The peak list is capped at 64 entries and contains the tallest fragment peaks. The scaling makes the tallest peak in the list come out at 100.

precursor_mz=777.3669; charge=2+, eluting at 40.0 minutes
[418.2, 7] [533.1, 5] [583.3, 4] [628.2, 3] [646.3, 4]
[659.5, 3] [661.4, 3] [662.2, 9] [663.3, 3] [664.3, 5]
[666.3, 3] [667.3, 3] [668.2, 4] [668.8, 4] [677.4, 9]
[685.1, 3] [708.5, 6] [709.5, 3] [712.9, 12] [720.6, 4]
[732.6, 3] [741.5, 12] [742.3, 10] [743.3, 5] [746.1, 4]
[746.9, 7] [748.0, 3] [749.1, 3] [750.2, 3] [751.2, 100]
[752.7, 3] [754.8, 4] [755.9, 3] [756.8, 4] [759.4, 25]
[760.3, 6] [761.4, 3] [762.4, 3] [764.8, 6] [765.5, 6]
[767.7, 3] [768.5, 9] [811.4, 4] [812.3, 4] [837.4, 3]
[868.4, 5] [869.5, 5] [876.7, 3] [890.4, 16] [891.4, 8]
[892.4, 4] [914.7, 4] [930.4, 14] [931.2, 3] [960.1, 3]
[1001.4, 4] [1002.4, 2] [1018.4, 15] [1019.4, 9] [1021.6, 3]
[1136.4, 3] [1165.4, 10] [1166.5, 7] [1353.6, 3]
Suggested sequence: ISSTFQIDEDGWR
Match confidence: 99%
Mods: none
Mass error: +2.2 ppm
Matched intensity: 36%
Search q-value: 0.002
Protein: Laminin subunit gamma-1 (LAMC1, P11047)
Protein's organism: Homo sapiens
Observed mass: 1552.719 Da
Order not fixed by the main ion series: I1-S2, S3-T4, I7-D8, G11-R13
Peak assignments:
b7-H2O: 759.4
y7: 890.4
y8: 1018.4
y9: 1165.4
y5: 662.2
y8+i: 1019.4
precursor-H2O^2: 768.5
y11^2: 677.4
y7+i: 891.4
y9+i: 1166.5
y3: 418.2
b6: 664.3
y4: 533.1
b6-H2O: 646.3
b8: 892.4
y8-NH3: 1001.4
y9^2: 583.3
y5+i: 663.3
b10: 1136.4
y11: 1353.6
b9: 1021.6
y8-NH3+i: 1002.4

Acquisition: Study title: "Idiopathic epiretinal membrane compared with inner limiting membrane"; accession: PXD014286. Sample: Homo sapiens. Experimental condition: material: epiretinal membrane; clinical group: idiopathic epiretinal membrane. The protein sample was treated with trypsin for digestion. The mass spectrometer used was Orbitrap Fusion, with CID as the fragmentation method. Fragment tolerance: 0.5 m/z.